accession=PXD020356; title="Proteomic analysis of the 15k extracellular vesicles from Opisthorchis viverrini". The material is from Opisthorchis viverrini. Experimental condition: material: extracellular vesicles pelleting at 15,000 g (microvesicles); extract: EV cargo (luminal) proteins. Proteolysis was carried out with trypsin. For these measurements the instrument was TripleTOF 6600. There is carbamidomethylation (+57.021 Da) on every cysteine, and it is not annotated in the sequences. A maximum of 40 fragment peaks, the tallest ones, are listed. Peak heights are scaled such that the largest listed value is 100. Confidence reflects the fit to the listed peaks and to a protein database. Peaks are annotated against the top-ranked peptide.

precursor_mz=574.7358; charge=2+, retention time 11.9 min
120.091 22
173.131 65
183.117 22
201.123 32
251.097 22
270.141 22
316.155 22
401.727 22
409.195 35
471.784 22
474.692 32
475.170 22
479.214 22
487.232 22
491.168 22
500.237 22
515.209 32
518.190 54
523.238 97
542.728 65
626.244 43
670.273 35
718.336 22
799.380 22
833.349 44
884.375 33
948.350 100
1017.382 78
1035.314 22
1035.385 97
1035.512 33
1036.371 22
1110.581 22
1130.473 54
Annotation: 523.238 is y4, 670.273 is y5, 948.350 is y7, 1035.385 is y8, 518.190 is y8++, 201.123 is b2, 316.155 is b3, 479.214 is b4, 626.244 is b5, 1017.382 is y8-H2O, 173.131 is a2
Match: LSDYM[+15.9949]NSM[+15.9949]R
Estimated confidence: fairly high
Other possibilities: none
Elemental formula: C45H73N13O18S2
Mass error: -5.9 ppm
Backbone bonds with an ion: 5 of 8
Observed mass: 1147.457 Da
Order taken from the database: N6-R9